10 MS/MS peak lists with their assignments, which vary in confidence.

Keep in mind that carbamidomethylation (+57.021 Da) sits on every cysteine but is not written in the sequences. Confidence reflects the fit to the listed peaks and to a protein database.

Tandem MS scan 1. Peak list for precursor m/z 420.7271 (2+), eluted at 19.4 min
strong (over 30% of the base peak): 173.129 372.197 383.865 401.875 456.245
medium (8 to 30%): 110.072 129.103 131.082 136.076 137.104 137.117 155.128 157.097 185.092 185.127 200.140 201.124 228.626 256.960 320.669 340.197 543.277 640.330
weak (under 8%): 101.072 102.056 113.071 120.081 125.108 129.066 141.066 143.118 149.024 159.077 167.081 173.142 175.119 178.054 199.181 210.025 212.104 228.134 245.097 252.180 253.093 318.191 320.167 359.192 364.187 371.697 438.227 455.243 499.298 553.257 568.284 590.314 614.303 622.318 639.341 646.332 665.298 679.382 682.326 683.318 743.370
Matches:
#1 LSPSPSSR[Label:13C(6)15N(4)] (99%)
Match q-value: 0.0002 | Observed mass: 839.440 Da
Annotated peaks: 173.13 (a2), 185.13 (y1), 201.12 (b2), 228.63 (y4++), 320.67 (y6++), 359.19 (y3), 364.19 (y7++), 456.25 (y4), 543.28 (y5), 622.32 (y6-H2O), 640.33 (y6)

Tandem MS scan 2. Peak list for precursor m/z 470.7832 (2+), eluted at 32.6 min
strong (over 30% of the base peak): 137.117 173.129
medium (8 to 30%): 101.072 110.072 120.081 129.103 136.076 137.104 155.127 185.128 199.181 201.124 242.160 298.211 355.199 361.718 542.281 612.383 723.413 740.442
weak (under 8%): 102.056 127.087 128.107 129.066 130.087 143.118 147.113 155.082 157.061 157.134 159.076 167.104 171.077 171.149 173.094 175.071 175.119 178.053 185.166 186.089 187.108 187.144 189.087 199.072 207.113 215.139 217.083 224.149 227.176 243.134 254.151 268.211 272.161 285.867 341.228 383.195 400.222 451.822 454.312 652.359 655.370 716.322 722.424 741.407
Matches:
#1 SLQGTLVSK[Label:13C(6)15N(2)] (99%)
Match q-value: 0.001 | Observed mass: 939.552 Da
Annotated peaks: 101.07 (immonium Q), 137.12 (y1-H2O), 155.13 (y1), 173.13 (a2), 201.12 (b2), 224.15 (y2-H2O), 242.16 (y2), 254.15 (GTL-H2O internal), 272.16 (GTL internal), 341.23 (y3), 361.72 (y7-H2O++), 400.22 (LQGT internal), 454.31 (y4), 612.38 (y6), 722.42 (y7-H2O), 723.41 (y7-NH3), 740.44 (y7)

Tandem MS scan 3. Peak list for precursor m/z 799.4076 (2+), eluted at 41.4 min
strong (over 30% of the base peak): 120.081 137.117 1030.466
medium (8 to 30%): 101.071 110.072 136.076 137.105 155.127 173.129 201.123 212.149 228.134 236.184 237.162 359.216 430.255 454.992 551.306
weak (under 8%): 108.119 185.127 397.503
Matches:
#1 K[Label:13C(6)15N(2)]VFANPEDCVAFGK[Label:13C(6)15N(2)] (90%)
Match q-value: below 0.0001 | Observed mass: 1596.801 Da
Annotated peaks: 120.08 (immonium F), 137.12 (y1-H2O), 155.13 (y1), 212.15 (y2), 236.18 (b2), 359.22 (y3), 430.26 (y4), 551.31 (b5-NH3), 1030.47 (y9)

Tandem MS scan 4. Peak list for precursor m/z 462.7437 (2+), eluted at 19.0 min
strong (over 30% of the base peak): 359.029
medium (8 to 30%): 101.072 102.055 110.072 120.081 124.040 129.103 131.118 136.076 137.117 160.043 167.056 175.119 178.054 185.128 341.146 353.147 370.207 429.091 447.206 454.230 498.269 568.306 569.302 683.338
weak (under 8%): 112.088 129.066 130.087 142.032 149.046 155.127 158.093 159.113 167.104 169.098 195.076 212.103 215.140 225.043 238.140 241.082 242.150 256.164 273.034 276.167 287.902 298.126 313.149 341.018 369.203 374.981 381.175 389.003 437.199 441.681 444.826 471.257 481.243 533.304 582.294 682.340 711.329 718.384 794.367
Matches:
#1 VEGAPTQGR[Label:13C(6)15N(4)] (45%)
Observed mass: 923.473 Da
Annotated peaks: 101.07 (immonium Q), 102.06 (immonium E), 185.13 (y1), 242.15 (y2), 370.21 (y3), 454.23 (b5), 471.26 (y4), 568.31 (y5), 683.34 (b7)

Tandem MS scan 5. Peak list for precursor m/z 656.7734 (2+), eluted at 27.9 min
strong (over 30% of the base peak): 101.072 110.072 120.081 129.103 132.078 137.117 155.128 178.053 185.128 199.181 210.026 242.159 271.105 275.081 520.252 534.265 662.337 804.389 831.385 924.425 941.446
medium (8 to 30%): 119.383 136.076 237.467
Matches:
#1 NCNDFQYESK[Label:13C(6)15N(2)] (99%)
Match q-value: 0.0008 | Observed mass: 1311.532 Da
Annotated peaks: 101.07 (immonium Q), 120.08 (immonium F), 136.08 (immonium Y), 137.12 (y1-H2O), 155.13 (y1), 242.16 (y2), 275.08 (b2), 534.27 (y4), 924.43 (y7)

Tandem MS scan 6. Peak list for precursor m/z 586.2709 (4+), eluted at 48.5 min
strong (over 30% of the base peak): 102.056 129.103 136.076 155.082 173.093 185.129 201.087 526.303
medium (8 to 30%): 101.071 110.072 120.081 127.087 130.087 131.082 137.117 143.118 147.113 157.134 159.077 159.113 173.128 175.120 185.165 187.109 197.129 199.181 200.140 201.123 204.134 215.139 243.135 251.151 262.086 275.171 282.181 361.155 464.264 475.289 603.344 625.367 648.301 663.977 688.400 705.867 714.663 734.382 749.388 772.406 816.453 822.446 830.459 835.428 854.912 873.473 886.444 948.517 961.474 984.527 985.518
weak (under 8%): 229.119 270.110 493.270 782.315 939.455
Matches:
#1 AEAESM[Oxidation]YQIKYEELQSLAGK plus a calcium ion in place of two protons (+37.947 Da), site not determined (40%)
Observed mass: 2341.054 Da
Annotated peaks: 101.07 (immonium Q), 102.06 (immonium E), 129.10 (y1-H2O), 130.09 (y1-NH3), 136.08 (immonium Y), 147.11 (y1), 173.09 (a2), 187.11 (y2-NH3), 201.09 (b2), 204.13 (y2), 275.17 (y3), 475.29 (y5), 603.34 (y6), 714.66 (y18+++)

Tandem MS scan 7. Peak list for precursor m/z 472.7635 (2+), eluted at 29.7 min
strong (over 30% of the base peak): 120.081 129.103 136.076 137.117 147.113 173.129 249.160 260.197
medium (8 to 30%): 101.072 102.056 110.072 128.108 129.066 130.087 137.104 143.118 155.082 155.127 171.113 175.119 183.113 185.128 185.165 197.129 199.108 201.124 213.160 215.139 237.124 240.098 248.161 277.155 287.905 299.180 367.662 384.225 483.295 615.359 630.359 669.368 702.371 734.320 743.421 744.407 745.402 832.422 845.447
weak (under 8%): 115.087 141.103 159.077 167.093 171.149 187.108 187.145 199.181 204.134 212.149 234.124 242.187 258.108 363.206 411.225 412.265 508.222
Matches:
#1 VTNFVAQR[Label:13C(6)15N(4)] (90%)
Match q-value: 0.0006 | Observed mass: 943.512 Da
Annotated peaks: 101.07 (immonium Q), 120.08 (immonium F), 173.13 (a2), 183.11 (b2-H2O), 185.13 (y1), 201.12 (b2), 384.23 (y3), 483.30 (y4), 630.36 (y5), 744.41 (y6), 845.45 (y7)

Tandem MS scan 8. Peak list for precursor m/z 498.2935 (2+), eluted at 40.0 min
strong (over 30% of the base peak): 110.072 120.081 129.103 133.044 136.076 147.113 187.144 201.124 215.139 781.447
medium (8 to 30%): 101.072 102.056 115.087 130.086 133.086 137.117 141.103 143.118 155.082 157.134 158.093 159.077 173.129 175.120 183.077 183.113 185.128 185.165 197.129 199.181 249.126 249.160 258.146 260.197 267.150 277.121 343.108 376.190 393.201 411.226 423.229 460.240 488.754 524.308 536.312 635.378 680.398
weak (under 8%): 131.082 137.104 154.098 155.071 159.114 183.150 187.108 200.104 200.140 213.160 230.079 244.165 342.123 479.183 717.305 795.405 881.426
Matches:
#1 TLTGVLPER[Label:13C(6)15N(4)] (99%)
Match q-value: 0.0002 | Observed mass: 994.572 Da
Annotated peaks: 102.06 (immonium E), 185.13 (y1), 187.14 (a2), 197.13 (b2-H2O), 215.14 (b2), 258.15 (TGV internal), 411.23 (y3), 524.31 (y4), 680.40 (y6), 781.45 (y7)

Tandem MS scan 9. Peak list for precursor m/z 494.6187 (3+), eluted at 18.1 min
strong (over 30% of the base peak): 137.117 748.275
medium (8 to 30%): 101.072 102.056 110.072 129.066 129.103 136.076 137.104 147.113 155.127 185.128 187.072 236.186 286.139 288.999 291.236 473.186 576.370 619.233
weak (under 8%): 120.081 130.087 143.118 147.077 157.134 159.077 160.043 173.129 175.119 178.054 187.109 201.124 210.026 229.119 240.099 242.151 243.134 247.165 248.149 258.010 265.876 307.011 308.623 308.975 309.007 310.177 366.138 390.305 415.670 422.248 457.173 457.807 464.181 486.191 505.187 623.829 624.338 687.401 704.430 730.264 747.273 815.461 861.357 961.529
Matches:
#1 VK[Label:13C(6)15N(2)]DAVEQQGEVK[Label:13C(6)15N(2)]K[Label:13C(6)15N(2)] (90%)
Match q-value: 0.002 | Observed mass: 1480.834 Da
Annotated peaks: 101.07 (immonium Q), 102.06 (immonium E), 137.12 (y1-H2O), 155.13 (y1), 236.19 (b2), 291.24 (y2), 390.31 (y3), 422.25 (b4), 576.37 (y5), 623.83 (y11++), 687.40 (y6-NH3), 704.43 (y6), 815.46 (y7-NH3), 961.53 (y8)

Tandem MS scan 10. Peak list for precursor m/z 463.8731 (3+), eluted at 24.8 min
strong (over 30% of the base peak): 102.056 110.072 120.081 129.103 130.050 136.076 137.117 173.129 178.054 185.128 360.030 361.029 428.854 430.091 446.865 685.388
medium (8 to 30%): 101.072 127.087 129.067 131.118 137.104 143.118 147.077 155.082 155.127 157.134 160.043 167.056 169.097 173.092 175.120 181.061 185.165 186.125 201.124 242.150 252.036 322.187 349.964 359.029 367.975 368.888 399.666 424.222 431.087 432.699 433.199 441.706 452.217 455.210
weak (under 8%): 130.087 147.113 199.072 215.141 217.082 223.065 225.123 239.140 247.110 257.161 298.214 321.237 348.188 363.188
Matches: unidentified
Observed mass: 1388.597 Da

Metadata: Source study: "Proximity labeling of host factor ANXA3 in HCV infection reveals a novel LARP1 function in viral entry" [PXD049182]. Experimental condition: organism: Homo sapiens; hepatitis C virus; strain: Huh7.5; material: cell lysate streptavidin pull-down; extract: biotinylated proteins, streptavidin enrichment, in-gel trypsin digest. The peptides come from proteins digested with trypsin. The instrument in this experiment was Q Exactive; ions were fragmented by HCD.